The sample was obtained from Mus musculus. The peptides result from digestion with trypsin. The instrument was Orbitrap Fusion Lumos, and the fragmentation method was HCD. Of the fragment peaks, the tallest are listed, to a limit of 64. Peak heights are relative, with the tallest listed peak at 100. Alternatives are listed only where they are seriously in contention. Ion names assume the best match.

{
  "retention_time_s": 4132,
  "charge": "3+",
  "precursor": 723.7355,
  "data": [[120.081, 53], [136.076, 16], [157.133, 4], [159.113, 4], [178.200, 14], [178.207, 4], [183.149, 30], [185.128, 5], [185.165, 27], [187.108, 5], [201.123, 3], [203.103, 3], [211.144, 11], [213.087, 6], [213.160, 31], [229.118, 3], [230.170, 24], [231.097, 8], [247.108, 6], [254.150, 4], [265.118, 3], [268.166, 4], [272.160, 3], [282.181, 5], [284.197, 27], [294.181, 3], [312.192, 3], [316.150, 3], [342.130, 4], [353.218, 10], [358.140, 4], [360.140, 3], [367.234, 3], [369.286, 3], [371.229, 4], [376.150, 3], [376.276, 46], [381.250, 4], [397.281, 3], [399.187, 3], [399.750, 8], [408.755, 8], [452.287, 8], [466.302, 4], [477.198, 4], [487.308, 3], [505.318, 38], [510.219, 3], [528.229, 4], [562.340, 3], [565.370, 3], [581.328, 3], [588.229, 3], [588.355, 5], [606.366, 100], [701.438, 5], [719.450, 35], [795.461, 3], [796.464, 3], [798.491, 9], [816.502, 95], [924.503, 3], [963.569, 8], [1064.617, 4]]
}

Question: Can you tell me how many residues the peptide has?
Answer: It contains 17 residues.

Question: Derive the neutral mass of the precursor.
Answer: 2168.185 Da, obtained as 3 × (m/z − 1.00728).

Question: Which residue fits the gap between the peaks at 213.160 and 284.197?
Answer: Spacing 71.037 -> alanine (A), residue mass 71.037.

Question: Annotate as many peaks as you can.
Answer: y1+ = 376.276 | y2+ = 505.318 | y3+ = 606.366 | y4+ = 719.450 | y5+ = 816.502 | y5++ = 408.755 | y6+ = 963.569 | y7+ = 1064.617 | b2+ = 213.160 | b3+ = 284.197 | b4+ = 397.281 | y2-H2O+ = 487.308 | y3-H2O+ = 588.355 | y4-H2O+ = 701.438 | y5-H2O+ = 798.491 | y5-H2O++ = 399.750 | b5-H2O+ = 466.302 | b6-H2O+ = 565.370 | b8-H2O+ = 795.461 | b9-H2O+ = 924.503 | a2+ = 185.165 | a4+ = 369.286 | int. LA-CO = 157.133 | int. SV-CO = 159.113 | int. PL-CO = 183.149 | int. LA = 185.128 | int. SV = 187.108 | int. LS = 201.123 | int. ET-CO = 203.103 | int. PL = 211.144 | int. ET-H2O = 213.087 | int. VE = 229.118 | int. ET = 231.097 | int. YT-H2O = 247.108 | int. ALS-H2O = 254.150 | int. YT = 265.118 | int. ALS = 272.160 | int. PLT-H2O = 294.181 | int. PLT = 312.192 | int. SVE = 316.150 | int. ETE-H2O = 342.130 | int. ETE = 360.140 | int. ALSV = 371.229 | F immonium = 120.081 | Y immonium = 136.076 | intact tag = 230.170 | b8-H2O+ 13C = 796.464

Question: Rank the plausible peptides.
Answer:
1) VLALSVETEYTFPLTEK[+229.1629]: 99%